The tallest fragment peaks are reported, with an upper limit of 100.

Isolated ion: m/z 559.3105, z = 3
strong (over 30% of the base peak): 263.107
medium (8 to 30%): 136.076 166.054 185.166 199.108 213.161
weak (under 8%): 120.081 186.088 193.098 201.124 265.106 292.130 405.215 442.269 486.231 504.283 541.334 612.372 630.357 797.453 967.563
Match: VLVTGAAGQIGYALVPM[Oxidation] (90%)
Calculated mass: 1674.9015 Da
Precursor error: +4.9 ppm
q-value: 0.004
Measured neutral mass: 1674.910 Da
Stretches of unproven order: V1-L2, V3-A6, G8-Q9, I10-G11, Y12-V15
Interpreted peaks:
y_2: 263.107
b_2: 213.161
y_2-CH4SO: 199.108
y_1: 166.054
a_2: 185.166
immonium Y: 136.076
int. GYA: 292.130
b_7: 612.372
b_11: 967.563
int. IGYA: 405.215
b_9: 797.453
int. GQ: 186.088
b_6: 541.334
int. VT: 201.124

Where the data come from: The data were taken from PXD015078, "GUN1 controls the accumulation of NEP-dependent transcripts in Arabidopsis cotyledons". This sample is of Arabidopsis thaliana origin. enzyme=trypsin. Tandem mass spectra were obtained on Q Exactive.